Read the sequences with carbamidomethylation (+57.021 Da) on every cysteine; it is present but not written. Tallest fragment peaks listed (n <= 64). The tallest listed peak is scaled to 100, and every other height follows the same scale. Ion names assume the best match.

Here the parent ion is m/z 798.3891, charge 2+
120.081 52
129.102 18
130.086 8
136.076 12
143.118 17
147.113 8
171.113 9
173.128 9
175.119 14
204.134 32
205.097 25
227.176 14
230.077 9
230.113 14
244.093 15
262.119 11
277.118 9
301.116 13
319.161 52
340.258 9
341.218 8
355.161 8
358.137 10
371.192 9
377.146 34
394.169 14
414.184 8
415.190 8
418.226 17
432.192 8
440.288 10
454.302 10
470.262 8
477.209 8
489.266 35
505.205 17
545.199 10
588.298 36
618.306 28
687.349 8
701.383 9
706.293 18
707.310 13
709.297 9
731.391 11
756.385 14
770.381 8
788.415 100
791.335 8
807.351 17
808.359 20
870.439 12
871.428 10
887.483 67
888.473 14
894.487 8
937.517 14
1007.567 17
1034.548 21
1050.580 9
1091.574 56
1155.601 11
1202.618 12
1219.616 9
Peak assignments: [(788.415, "y8"), (887.483, "y9"), (1091.574, "y11"), (120.081, "F immonium"), (319.161, "y3"), (489.266, "y5"), (377.146, "b4"), (204.134, "y2"), (618.306, "y6"), (205.097, "b2"), (1034.548, "y10"), (808.359, "b8"), (129.102, "y1-H2O"), (143.118, "internal-GI-CO"), (505.205, "b5"), (418.226, "y4"), (244.093, "internal-DQ"), (301.116, "internal-GDQ"), (1202.618, "y12-NH3"), (731.391, "y7"), (262.119, "b3"), (545.199, "b6-NH3"), (358.137, "internal-GGDQ"), (230.077, "internal-GGD"), (171.113, "internal-GI"), (709.297, "b7"), (371.192, "internal-GIEA"), (791.335, "b8-NH3"), (147.113, "y1"), (477.209, "a5"), (130.086, "y1-NH3")]
Peptide: FGGDQGFVGIEAVDGK, 99%
Modifications: none
Monoisotopic mass: 1594.7627 Da
Mass error: +0.6 ppm
Explained intensity: 66%
Precursor neutral mass: 1594.764 Da

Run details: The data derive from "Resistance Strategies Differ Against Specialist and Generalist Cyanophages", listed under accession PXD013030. Experimental condition: organism: Synechococcus; treatment: cyanophage infection. Digest: trypsin. Precursors were fragmented using HCD; instrument: Q Exactive.